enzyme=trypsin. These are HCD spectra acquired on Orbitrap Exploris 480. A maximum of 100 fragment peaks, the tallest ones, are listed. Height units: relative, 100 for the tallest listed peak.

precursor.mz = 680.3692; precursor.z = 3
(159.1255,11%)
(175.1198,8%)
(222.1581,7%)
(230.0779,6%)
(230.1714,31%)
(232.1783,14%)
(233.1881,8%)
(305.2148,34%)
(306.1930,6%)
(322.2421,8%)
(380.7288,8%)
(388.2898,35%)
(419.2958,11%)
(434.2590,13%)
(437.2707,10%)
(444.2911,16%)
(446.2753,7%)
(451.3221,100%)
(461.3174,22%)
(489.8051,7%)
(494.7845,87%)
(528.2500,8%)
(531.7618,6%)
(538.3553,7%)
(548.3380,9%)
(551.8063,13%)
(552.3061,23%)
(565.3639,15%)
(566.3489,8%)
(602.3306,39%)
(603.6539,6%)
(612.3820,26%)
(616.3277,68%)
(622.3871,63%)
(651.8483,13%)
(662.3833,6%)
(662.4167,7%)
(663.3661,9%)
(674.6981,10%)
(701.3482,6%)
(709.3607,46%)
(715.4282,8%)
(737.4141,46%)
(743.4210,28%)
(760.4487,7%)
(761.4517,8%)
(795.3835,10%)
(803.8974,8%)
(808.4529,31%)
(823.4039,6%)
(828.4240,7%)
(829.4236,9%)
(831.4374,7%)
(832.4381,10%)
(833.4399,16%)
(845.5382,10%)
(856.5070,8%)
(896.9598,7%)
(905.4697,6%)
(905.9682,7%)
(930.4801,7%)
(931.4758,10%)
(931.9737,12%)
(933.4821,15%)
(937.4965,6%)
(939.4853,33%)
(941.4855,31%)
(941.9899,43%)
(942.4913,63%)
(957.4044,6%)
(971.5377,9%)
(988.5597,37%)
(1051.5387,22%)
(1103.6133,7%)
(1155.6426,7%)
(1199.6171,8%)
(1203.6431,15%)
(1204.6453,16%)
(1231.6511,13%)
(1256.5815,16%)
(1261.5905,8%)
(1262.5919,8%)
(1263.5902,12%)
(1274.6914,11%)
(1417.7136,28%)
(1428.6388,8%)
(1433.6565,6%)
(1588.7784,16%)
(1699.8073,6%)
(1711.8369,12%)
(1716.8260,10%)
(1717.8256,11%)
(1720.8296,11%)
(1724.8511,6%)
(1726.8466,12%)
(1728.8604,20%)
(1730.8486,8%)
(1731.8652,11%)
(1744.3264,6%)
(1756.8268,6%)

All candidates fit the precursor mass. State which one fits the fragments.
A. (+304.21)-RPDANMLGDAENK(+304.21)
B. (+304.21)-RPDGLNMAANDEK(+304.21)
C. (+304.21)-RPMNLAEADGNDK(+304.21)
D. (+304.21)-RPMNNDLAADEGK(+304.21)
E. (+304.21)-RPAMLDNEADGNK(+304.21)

Answer: E ((+304.21)-RPAMLDNEADGNK(+304.21)).

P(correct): 99%
Fragment assignments: {"int DN": 230.0779, "intact tag": 305.2148, "b4^2": 380.7288, "b5^2": 437.2707, "y1": 451.3221, "b1": 461.3174, "b6^2": 494.7845, "int PAMLD": 528.2500, "y2-NH3": 548.3380, "b7^2": 551.8063, "y2": 565.3639, "b3-NH3": 612.3820, "b8^2": 616.3277, "y3": 622.3871, "b9^2": 651.8483, "p-NH3^3": 674.6981, "b10^2": 709.3607, "y4": 737.4141, "b4-NH3": 743.4210, "b4": 760.4487, "y5": 808.4529, "b5-NH3": 856.5070, "y6": 937.4965, "b6-NH3": 971.5377, "b6": 988.5597, "y7": 1051.5387, "b8": 1231.6511, "b10": 1417.7136, "b12": 1588.7784}